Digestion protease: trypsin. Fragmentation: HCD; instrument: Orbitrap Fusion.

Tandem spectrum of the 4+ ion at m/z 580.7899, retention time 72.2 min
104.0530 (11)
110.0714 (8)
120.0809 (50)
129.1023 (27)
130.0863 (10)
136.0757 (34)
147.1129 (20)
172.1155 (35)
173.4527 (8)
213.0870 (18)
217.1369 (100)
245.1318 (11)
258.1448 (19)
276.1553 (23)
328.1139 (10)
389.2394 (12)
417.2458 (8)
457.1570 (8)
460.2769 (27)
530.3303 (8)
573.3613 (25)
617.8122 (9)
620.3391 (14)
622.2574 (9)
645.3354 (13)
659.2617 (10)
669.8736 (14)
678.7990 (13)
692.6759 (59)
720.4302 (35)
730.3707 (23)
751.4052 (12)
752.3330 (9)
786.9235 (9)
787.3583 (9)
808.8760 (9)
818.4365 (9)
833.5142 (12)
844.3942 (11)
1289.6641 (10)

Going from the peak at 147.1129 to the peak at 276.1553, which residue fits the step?
Delta = 129.0424; match: glutamate (E) (residue mass 129.0426).

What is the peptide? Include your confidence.
MIGMDHFAKPDDELFLAIEK, 99%

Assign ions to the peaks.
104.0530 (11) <imm M>
110.0714 (8) <imm H>
120.0809 (50) <imm F>
129.1023 (27) <y1-H2O>
130.0863 (10) <y1-NH3>
136.0757 (34) <unknown>
147.1129 (20) <y1>
172.1155 (35) <unknown>
173.4527 (8) <unknown>
213.0870 (18) <internal PD>
217.1369 (100) <a2>
245.1318 (11) <b2>
258.1448 (19) <y2-H2O>
276.1553 (23) <y2>
328.1139 (10) <internal PDD>
389.2394 (12) <y3>
417.2458 (8) <unknown>
457.1570 (8) <internal PDDE>
460.2769 (27) <y4>
530.3303 (8) <unknown>
573.3613 (25) <y5>
617.8122 (9) <unknown>
620.3391 (14) <unknown>
622.2574 (9) <unknown>
645.3354 (13) <y11++>
659.2617 (10) <unknown>
669.8736 (14) <unknown>
678.7990 (13) <unknown>
692.6759 (59) <y18+++>
720.4302 (35) <y6>
730.3707 (23) <y19+++>
751.4052 (12) <unknown>
752.3330 (9) <unknown>
786.9235 (9) <unknown>
787.3583 (9) <unknown>
808.8760 (9) <unknown>
818.4365 (9) <y14++>
833.5142 (12) <y7>
844.3942 (11) <unknown>
1289.6641 (10) <y11>

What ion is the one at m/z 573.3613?
It is y5 at m/z 573.3613: the last 5 residues (LAIEK), charge 1+.

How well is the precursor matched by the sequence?
Against the calculated m/z of 580.7893, the error is +1.1 ppm.

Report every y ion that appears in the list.
y1, y2, y3, y4, y5, y6, y7, y11, y14, y18 and y19.

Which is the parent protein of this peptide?
Coproporphyrinogen-III oxidase (hemN, A0AA86AJH3, Sulfurospirillum multivorans), residues 281 to 300.